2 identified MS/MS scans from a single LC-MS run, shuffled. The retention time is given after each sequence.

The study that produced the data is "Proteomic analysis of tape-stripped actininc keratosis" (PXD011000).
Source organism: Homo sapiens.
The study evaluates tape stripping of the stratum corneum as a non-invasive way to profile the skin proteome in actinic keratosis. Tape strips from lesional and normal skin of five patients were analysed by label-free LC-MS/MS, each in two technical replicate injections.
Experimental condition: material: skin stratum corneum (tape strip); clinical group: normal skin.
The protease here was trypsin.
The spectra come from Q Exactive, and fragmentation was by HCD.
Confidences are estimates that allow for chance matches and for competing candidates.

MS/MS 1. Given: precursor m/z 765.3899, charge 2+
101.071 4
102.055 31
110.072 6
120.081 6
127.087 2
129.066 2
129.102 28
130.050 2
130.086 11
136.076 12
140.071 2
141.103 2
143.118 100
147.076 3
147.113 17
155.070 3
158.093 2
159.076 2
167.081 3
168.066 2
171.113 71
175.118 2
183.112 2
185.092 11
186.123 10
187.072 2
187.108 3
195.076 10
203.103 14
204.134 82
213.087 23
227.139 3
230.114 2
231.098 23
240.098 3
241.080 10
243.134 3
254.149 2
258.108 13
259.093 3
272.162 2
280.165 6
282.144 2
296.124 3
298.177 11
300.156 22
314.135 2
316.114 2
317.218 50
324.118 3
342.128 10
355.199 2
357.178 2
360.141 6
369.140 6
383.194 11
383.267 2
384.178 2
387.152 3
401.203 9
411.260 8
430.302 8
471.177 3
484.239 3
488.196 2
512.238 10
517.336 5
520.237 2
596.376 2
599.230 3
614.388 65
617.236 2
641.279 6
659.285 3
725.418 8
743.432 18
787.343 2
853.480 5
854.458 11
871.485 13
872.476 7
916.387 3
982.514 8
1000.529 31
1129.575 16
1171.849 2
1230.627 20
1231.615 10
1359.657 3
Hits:
1. GLETEEQEPSIIGK: almost certain
Marked peaks: y1 147.113 | y2 204.134 | y3 317.218 | y4 430.302 | y5 517.336 | y6 614.388 | y7 743.432 | y8 871.485 | y9 1000.529 | y10 1129.575 | y11 1230.627 | y12 1359.657 | b2 171.113 | b3 300.156 | b4 401.203 | b6 659.285 | b7 787.343 | b8 916.387 | y1-18 129.102 | y1-17 130.086 | y2-18 186.123 | y2-17 187.108 | y6-18 596.376 | y7-18 725.418 | y8-18 853.480 | y8-17 854.458 | y9-18 982.514 | b3-18 282.144 | b4-18 383.194 | b5-18 512.238 | b6-18 641.279 | a2 143.118 | a3 272.162 | internal-PS-18 167.081 | internal-PS 185.092 | internal-ET-28 203.103 | internal-ET-18 213.087 | internal-EQ-28 230.114 | internal-ET 231.098 | internal-EQ-18 240.098 | internal-EE-18 241.080 | internal-LE 243.134 | internal-EQ 258.108 | internal-EE 259.093 | internal-PSI-18 280.165 | internal-EPS-18 296.124 | internal-PSI 298.177 | internal-EPS 314.135 | internal-ETE-18 342.128 | internal-ETE 360.141 | internal-EEQ-18 369.140 | internal-EEQ 387.152 | internal-PSII 411.260 | internal-TEEQ 488.196 | imm. Q 101.071 | imm. E 102.055
Elution time: 81.9 minutes

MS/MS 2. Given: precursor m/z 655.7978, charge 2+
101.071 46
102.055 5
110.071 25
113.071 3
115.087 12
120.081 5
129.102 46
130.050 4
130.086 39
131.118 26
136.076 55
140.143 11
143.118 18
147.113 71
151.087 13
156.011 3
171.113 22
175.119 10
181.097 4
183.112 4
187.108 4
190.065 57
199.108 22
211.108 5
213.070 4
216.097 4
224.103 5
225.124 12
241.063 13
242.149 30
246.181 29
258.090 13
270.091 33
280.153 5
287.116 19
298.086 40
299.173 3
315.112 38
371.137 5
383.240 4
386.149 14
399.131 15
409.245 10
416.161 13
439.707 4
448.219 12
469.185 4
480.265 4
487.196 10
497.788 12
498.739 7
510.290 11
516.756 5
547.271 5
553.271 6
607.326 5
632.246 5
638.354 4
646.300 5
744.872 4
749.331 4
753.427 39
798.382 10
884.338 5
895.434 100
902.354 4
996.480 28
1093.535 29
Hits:
1. (cam)-C(cam)PTPC(cam)QTYVK: highly likely
Marked peaks: y1 147.113 | y2 246.181 | y3 409.245 | y4 510.290 | y5 638.354 | y6 798.382 | y7 895.434 | y7(2+) 448.219 | y8 996.480 | y8(2+) 498.739 | y9 1093.535 | y9(2+) 547.271 | b2 315.112 | b3 416.161 | b7 902.354 | y1-18 129.102 | y1-17 130.086 | y7-17(2+) 439.707 | b7-18 884.338 | a1 190.065 | a2 287.116 | internal-PT-28 171.113 | internal-PT-18 181.097 | internal-PT 199.108 | internal-PC(cam) 258.090 | internal-PC(cam)Q 386.149 | internal-TPC(cam)Q 487.196 | internal-PC(cam)QTYV 749.331 | imm. Q 101.071 | imm. Y 136.076
Elution time: 61.2 minutes